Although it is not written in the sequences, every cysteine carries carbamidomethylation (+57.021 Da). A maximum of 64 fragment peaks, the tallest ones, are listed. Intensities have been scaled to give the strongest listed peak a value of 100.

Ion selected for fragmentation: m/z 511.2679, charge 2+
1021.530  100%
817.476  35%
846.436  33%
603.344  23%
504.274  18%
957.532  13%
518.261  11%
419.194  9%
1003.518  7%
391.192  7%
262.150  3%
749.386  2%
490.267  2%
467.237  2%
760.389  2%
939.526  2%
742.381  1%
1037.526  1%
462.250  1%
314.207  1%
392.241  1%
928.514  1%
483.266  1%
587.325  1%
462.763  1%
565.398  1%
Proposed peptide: GM(+15.99)K(+86.04)VIESR
Estimated probability: 0.90
Other candidates: none
Precursor mass error: -6.0 ppm | Bond coverage: 5 of 7 | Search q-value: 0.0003 | Organism: Mus musculus | Order not shown by the fragments: G1-M2, S7-R8
Matched peaks: 262.150 -> y2; 391.192 -> y3; 504.274 -> y4; 603.344 -> y5; 817.476 -> y6; 419.194 -> b3; 518.261 -> b4; 760.389 -> b6; 742.381 -> b6-H2O; 490.267 -> a4; 1021.530 -> parent

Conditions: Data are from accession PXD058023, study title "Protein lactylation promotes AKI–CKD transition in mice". In terms of species, the sample is from Mus musculus. Recorded for this sample: material: kidney. The proteins underwent trypsin digestion. Measured on timsTOF Pro. Charge deconvolution was applied to those fragments whose charge was readable.